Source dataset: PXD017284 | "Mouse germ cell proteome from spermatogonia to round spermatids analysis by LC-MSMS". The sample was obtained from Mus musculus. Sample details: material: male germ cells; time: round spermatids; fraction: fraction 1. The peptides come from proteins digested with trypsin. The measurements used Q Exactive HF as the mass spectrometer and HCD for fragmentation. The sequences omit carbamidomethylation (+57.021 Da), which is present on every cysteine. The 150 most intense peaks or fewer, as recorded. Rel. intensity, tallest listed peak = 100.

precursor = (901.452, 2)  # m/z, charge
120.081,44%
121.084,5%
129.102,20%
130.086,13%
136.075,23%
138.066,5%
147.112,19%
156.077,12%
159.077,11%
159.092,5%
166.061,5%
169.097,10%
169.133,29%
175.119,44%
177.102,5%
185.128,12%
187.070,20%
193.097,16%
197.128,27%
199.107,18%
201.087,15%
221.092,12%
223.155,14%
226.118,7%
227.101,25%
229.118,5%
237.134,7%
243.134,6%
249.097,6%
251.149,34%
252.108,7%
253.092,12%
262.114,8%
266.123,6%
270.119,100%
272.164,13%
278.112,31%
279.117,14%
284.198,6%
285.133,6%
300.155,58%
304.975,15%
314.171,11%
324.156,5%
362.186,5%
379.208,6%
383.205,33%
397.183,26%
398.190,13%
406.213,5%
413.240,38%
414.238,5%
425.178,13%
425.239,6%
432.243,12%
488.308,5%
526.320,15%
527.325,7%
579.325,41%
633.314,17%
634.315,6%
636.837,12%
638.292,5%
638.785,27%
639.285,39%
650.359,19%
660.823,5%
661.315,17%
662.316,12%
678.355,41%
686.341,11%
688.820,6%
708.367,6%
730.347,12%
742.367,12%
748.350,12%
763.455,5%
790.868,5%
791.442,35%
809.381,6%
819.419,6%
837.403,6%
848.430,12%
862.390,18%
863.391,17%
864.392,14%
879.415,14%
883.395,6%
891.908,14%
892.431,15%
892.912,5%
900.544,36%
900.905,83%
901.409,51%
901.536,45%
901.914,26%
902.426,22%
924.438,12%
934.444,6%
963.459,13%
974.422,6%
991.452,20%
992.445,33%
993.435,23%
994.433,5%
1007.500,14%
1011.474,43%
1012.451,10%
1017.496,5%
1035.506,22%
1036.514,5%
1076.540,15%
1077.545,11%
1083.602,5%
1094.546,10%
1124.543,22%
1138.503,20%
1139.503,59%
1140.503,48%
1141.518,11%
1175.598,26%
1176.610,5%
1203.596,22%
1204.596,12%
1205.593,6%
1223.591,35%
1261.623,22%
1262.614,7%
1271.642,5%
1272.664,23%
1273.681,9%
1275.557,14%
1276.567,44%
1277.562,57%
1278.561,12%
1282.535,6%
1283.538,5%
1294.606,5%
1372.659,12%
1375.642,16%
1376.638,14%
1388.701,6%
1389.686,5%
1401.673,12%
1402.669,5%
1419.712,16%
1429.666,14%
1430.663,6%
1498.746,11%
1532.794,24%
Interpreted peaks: y2 +HN = 270.119; y3 +L = 383.205; y5 +PV = 579.325; y6 +E = 708.367; y7 +E = 837.403; y8 +S = 924.438; y9 +S = 1011.474; y10 +I = 1124.543; y11 +H = 1261.623; y12 +Q = 1389.686; b2 +GE = 187.070; b3 +L = 300.155; b4 +I = 413.240; b6 +QH = 678.355; b7 +I = 791.442; b10 +SSE = 1094.546; b11 +E = 1223.591; b12++ +P = 660.823; b13 +V = 1419.712; b14 +L = 1532.794; y2-H2O = 252.108; y2-NH3 = 253.092; y12-NH3 = 1372.659; y12-H2O++ = 686.341; b10-H2O = 1076.540; a2 = 159.077; a3 = 272.164; a6 = 650.359; IQH internal = 379.208; b10-H2O M+1 = 1077.545
Sequences that fit: {"GELIQHISSEEPVLHN": "99%"}
Elemental formula: C78H124N22O27
Matched intensity: 27%
Bonds covered: 13 of 15
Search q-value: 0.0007
Protein match: L-lactate dehydrogenase (Ldhal6b, Q8BVP2)
Position in protein: 56-71
Neutral mass: 1800.889 Da
Specificity: one end was not made by the enzyme
Stretches of unproven order: G1-E2, H15-N16